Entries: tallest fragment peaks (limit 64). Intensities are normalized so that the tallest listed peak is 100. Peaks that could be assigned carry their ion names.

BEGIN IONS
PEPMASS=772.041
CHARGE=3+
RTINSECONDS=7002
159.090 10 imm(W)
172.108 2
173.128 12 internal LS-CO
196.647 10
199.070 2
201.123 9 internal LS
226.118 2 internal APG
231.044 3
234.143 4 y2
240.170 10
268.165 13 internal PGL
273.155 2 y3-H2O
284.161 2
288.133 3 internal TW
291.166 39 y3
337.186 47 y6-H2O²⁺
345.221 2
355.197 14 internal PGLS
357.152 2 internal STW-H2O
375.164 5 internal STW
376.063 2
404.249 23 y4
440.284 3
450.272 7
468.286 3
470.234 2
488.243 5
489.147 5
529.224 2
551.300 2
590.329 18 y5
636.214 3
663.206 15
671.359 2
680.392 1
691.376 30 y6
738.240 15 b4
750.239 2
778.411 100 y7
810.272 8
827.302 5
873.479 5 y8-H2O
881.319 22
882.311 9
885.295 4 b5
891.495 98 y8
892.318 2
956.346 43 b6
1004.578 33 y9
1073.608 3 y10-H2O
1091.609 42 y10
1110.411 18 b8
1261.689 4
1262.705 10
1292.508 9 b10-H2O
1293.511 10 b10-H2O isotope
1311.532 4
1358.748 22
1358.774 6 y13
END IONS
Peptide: C(+305.07)TDIFAPGLSILSTWIGSK
Certainty: very likely
Modified residues: glutathionylation on C1; Chemical formula: C102H160N24O33S2; Monoisotopic mass: 2313.1021 Da; Explained intensity: 78%; Cleavages seen: 13 of 18; Organism: Sordaria macrospora; Observed mass: 2313.101 Da; Order not fixed by the main ion series: C1-I4, P7-G8, S18-K19

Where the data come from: Sample organism: Sordaria macrospora. Sample details: strain: R19027 (wild type); genotype: wild type; genome: PRJNA391581; material: mycelium; time: 7 days; medium: BMM liquid medium; method: trypsin digestion, pH 8. Enzyme: trypsin.